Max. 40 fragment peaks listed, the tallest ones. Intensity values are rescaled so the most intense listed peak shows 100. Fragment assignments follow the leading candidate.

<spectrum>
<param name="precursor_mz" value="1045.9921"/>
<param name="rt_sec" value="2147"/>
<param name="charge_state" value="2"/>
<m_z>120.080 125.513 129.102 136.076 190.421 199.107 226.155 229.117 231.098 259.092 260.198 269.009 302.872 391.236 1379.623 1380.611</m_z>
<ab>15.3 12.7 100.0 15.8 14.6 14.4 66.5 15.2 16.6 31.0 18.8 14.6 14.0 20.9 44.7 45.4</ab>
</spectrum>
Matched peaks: y2 +LK (260.198), y3 +M (391.236), y10 (1379.623), b2 +EE (259.092), y1-H2O (129.102), a2 (231.098), Imm-Y (136.076)
Candidate: EEIDPKPYYWYTDMLK, high
Modifications: none
Elemental formula: C99H139N19O29S
Intensity explained: 54%
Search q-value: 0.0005
Protein: asparagine--tRNA ligase (H312_01055, A0A059F2Z9)
Residues: 390-405
Taxon: Anncaliia algerae
Order not fixed by the main ion series: I3-K6, P7-D13, L15-K16

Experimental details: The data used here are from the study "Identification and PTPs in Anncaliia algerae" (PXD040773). Sample origin: Anncaliia algerae. Conditions of this sample: material: purified polar tubes from germinated spores; extract: sequential extract: 2.5% SDS, then 2.5% SDS with 100 mM DTT. The proteins were cleaved with trypsin. The instrument in this experiment was Q Exactive HF; ions were fragmented by HCD.